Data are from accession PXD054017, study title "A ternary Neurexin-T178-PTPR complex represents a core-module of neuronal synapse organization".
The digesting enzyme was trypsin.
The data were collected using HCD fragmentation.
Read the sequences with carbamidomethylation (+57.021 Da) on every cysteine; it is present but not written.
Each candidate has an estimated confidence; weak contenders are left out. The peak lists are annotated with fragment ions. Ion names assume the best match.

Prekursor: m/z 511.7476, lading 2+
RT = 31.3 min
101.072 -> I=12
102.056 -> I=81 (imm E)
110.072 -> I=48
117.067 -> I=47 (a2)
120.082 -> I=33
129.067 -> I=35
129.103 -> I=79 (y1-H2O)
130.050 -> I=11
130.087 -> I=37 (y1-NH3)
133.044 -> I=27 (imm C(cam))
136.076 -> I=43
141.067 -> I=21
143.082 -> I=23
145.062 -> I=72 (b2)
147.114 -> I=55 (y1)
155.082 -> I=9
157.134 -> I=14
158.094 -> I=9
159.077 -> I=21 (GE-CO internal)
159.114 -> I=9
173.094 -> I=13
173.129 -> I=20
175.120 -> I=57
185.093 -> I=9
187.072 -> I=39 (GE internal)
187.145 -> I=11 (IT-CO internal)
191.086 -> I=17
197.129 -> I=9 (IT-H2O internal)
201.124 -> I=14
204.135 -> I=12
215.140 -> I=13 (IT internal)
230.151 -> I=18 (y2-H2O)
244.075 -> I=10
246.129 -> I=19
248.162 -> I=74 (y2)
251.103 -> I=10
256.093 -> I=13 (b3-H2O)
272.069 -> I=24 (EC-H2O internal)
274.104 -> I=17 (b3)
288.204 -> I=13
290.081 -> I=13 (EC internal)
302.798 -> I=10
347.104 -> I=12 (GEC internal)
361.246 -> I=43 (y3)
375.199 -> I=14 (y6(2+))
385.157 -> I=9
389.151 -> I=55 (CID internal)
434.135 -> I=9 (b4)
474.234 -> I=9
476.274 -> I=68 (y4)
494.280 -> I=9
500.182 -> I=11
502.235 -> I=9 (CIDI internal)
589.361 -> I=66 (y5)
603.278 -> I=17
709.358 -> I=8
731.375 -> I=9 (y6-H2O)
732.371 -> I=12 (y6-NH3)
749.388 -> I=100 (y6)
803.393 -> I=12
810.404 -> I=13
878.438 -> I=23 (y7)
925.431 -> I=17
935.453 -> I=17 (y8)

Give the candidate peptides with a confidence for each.
SGECIDITK [99%]

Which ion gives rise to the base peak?
The peak at m/z 749.388 belongs to y6, i.e. the last 6 residues (CIDITK), charge 1+.

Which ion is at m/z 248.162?
m/z 248.162 is identified as y2, representing the last 2 residues (TK), charge 1+.